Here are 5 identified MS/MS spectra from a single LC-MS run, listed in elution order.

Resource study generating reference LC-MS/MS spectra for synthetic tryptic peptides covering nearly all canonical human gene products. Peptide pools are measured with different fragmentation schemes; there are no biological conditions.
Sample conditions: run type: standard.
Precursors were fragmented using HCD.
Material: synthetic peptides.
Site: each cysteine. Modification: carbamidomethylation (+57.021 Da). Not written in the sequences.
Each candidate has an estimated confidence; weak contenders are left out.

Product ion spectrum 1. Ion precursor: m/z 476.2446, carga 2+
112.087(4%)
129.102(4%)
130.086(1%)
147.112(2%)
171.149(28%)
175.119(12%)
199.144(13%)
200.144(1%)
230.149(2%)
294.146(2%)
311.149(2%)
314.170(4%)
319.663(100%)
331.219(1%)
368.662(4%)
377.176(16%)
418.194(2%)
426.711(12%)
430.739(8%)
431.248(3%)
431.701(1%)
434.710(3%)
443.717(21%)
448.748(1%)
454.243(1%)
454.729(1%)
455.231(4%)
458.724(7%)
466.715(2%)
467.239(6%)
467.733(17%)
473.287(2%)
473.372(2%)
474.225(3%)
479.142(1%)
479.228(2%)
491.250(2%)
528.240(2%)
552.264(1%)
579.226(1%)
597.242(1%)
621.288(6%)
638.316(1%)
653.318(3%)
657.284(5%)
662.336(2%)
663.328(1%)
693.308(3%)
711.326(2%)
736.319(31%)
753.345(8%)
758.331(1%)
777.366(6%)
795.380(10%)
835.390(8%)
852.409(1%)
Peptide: VVDFCRR (prob. 99%)
Matched peaks: immonium R-NH3 112.087; a2 171.149; y1 175.119; b2 199.144; y4-NH3++ 311.149; b3 314.170; y4++ 319.663; y2 331.219; y5-NH3++ 368.662; y5++ 377.176; y6-NH3++ 418.194; y6++ 426.711; p-H2O++ 467.239; p-NH3++ 467.733; y3-NH3 474.225; y3 491.250; y4-NH3 621.288; y4 638.316; y5-NH3 736.319; y5 753.345; b6 777.366; y6-NH3 835.390; y6 852.409

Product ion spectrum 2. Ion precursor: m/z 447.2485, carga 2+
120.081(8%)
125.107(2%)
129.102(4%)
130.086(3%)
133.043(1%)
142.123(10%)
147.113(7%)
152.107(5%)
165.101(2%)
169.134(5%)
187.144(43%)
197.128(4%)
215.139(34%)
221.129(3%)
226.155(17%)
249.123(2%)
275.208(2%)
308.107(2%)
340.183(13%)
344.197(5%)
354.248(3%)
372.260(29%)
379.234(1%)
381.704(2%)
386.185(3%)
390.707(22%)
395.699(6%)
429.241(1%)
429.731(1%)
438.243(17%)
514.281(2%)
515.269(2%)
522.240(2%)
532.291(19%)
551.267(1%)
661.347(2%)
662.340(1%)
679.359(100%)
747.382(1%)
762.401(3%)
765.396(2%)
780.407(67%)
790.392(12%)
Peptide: LTFCPKK (prob. 99%)
Matched peaks: immonium F 120.081; y1-H2O 129.102; y1-NH3 130.086; immonium C(cam) 133.043; y1 147.113; a2 187.144; b2-H2O 197.128; b2 215.139; TF-CO internal 221.129; PK internal 226.155; TF internal 249.123; y2 275.208; FC internal 308.107; y5++ 340.183; b3-H2O 344.197; y3-H2O 354.248; y3 372.260; y6-H2O++ 381.704; CPK internal 386.185; y6++ 390.707; p-H2O++ 438.243; y4-H2O 514.281; y4-NH3 515.269; b4 522.240; y4 532.291; y5 679.359; b6 747.382; y6-H2O 762.401; y6 780.407

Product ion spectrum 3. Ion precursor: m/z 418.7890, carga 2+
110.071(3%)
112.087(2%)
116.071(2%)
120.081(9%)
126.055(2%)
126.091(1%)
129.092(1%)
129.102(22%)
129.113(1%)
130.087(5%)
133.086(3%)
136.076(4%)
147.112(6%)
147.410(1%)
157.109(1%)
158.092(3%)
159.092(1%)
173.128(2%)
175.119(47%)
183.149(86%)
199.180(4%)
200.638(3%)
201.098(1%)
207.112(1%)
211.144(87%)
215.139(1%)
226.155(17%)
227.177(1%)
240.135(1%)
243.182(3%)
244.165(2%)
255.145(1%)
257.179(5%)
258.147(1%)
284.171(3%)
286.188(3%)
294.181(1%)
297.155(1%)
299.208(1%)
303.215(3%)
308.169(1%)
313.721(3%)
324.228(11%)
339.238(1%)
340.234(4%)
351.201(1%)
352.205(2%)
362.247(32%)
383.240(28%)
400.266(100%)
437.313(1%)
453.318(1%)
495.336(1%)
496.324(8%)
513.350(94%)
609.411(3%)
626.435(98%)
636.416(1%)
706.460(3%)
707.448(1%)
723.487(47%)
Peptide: IPLLPKR (prob. 99%)
Matched peaks: immonium R-NH3 112.087; immonium R 129.113; y1-H2O 157.109; y1-NH3 158.092; y1 175.119; a2 183.149; LL-CO internal 199.180; b2 211.144; PK internal 226.155; LL internal 227.177; y4++ 257.179; y2-NH3 286.188; y2 303.215; y5++ 313.721; b3 324.228; LPK internal 339.238; y6++ 362.247; y3-NH3 383.240; y3 400.266; b4 437.313; y4-NH3 496.324; y4 513.350; y5-NH3 609.411; y5 626.435; y6-NH3 706.460; y6 723.487

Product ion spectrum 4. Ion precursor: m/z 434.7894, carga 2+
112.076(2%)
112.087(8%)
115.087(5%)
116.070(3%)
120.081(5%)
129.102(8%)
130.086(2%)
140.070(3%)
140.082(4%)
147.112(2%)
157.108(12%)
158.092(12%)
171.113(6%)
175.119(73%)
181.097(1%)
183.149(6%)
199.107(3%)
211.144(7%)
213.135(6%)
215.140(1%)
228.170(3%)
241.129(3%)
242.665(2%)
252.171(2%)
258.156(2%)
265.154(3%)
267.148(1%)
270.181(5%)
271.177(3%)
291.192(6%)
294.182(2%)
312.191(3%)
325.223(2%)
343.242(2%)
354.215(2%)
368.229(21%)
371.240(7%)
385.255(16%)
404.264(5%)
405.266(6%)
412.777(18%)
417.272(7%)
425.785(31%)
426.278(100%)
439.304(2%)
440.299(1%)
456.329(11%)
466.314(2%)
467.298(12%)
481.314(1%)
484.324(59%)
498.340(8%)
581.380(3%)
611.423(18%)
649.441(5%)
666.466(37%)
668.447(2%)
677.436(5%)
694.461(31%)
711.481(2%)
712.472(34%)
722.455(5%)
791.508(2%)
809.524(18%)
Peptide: RTLLPLR (prob. 99%)
Matched peaks: immonium R-NH3 112.087; y1-H2O 157.108; y1-NH3 158.092; y1 175.119; LP-CO internal 183.149; LP internal 211.144; TL internal 215.140; b2-NH3 241.129; b4++ 242.665; b2 258.156; y2-NH3 271.177; b5++ 291.192; a3 343.242; b3-NH3 354.215; y3-NH3 368.229; b3 371.240; y3 385.255; p-H2O++ 425.785; p-NH3++ 426.278; a4 456.329; b4-H2O 466.314; b4-NH3 467.298; y4-NH3 481.314; b4 484.324; y4 498.340; b5 581.380; y5 611.423; a6 666.466; b6-NH3 677.436; b6 694.461; y6 712.472

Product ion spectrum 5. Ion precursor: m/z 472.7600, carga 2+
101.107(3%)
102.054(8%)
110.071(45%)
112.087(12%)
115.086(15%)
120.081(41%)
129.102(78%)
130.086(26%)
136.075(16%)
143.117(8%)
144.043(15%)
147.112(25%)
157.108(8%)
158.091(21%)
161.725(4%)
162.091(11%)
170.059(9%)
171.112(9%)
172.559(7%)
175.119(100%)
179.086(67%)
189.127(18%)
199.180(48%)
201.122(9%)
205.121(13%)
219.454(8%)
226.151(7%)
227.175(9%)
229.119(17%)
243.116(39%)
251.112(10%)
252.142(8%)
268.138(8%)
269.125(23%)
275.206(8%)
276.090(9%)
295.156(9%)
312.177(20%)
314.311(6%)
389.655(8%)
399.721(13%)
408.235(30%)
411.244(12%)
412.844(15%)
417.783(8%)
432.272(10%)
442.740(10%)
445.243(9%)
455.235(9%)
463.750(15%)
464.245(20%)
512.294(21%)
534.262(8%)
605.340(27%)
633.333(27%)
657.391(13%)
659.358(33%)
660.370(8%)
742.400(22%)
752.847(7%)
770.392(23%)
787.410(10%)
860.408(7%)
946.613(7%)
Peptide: ERFTVHR (prob. 90%)
Matched peaks: a1 102.054; immonium H 110.071; immonium R-NH3 112.087; immonium F 120.081; y1-H2O 157.108; y1-NH3 158.091; y1 175.119; TV internal 201.122; b2-H2O 268.138; b2-NH3 269.125; y2-NH3 295.156; y2 312.177; y6-NH3++ 399.721; y6++ 408.235; y3 411.244; p-H2O++ 463.750; p-NH3++ 464.245; y4 512.294; b4 534.262; a5 605.340; b5 633.333; y5 659.358; a6 742.400; b6 770.392